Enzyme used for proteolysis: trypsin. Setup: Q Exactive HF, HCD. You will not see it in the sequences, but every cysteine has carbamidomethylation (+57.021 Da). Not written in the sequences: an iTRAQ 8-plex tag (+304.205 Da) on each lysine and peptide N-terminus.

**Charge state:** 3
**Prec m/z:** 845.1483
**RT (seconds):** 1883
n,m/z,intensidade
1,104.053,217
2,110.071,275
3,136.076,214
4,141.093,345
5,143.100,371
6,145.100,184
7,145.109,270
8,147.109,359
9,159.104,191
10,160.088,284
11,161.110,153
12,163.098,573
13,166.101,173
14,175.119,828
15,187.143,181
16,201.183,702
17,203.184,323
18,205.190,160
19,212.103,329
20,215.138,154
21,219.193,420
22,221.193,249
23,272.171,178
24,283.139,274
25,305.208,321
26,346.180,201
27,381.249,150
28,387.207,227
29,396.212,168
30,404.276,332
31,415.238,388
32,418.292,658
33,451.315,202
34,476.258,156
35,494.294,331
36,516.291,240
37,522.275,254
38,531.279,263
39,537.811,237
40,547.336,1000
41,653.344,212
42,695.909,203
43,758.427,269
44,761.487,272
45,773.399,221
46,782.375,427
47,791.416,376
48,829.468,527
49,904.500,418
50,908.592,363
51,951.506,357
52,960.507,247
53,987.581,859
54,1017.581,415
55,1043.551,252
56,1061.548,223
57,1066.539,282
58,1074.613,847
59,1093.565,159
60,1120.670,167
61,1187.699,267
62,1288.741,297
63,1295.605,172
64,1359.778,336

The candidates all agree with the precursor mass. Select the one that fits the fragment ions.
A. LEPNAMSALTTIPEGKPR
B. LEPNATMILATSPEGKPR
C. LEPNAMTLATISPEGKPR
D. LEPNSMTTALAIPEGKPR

Answer C: LEPNAMTLATISPEGKPR. The matched b and y ions number 11 for A, 14 for B, 17 for C and 9 for D.

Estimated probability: 0.99
Annotation: 175.119 = y1+ | 272.171 = y2+ | 761.487 = y4+ | 381.249 = y4++ | 987.581 = y6+ | 494.294 = y6++ | 1074.613 = y7+ | 537.811 = y7++ | 1187.699 = y8+ | 1288.741 = y9+ | 1359.778 = y10+ | 418.292 = b1+ | 547.336 = b2+ | 758.427 = b4+ | 829.468 = b5+ | 960.507 = b6+ | 1061.548 = b7+ | 1043.551 = b7-H2O+ | 283.139 = int PNA | 346.180 = int MTL | 104.053 = immonium M | 305.208 = tag ion